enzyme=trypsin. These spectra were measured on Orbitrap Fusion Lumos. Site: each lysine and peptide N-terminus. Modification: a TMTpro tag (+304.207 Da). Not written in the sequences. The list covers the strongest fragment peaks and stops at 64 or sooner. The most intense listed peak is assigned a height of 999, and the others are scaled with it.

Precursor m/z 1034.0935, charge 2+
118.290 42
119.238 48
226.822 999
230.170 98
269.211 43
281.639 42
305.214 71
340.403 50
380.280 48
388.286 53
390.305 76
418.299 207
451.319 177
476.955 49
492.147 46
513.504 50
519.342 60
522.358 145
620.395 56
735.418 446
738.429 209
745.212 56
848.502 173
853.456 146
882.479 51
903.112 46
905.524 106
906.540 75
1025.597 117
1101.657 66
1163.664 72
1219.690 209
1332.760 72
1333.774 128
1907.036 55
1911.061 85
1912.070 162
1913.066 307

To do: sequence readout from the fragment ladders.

Precursor m/z 1034.0935, charge 2+, neutral mass 2066.172 Da.

y series, reading in from the C-terminus, initial value water plus a proton (19.018):
y1 451.319: +432.301 = K(+304.21)
y2 522.358: +71.039 = A
y4 738.429: +216.071 = tentatively D + T, or E + S, order unknown
y5 853.456: +115.027 = D
y? 1219.690: +366.234 = unidentified residues
y? 1332.760: +113.070 = L/I
Remaining mass between the last y ion and MH+: 734.42 = unidentified residues

b series | from N-terminus | start H+ (1.007):
b1 418.299: +417.292 = L/I with the terminal +304.21
b2 519.342: +101.043 = T
b3 620.395: +101.053 = T
b4 735.418: +115.023 = D
b5 848.502: +113.084 = L/I
b6 905.524: +57.022 = G
b8 1101.657: +196.133 = tentatively P + V, order unknown

Between the cleavages of b 1101.657 and y 853.456, by the precursor mass: 113.07 = L/I

These steps get as far as LTTDLG(196.133 Da)LD(216.071 Da)AK, leaving the gaps open. Mass does not tell L from I, so L stands for either.

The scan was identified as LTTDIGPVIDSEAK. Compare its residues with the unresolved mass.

Gap 196.133 -> PV (196.121)
Gap 216.071 -> SE (216.075)
Peptide mass: 2066.176 Da (calculated).

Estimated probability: 99%
Labelled peaks: 305.214 is tag ion, 390.305 is a1+, 418.299 is b1+, 451.319 is y1+, 519.342 is b2+, 522.358 is y2+, 620.395 is b3+, 735.418 is b4+, 738.429 is y4+, 848.502 is b5+, 853.456 is y5+, 905.524 is b6+, 1025.597 is parent-NH3++, 1101.657 is b8+, 1219.690 is y9+, 1332.760 is y10+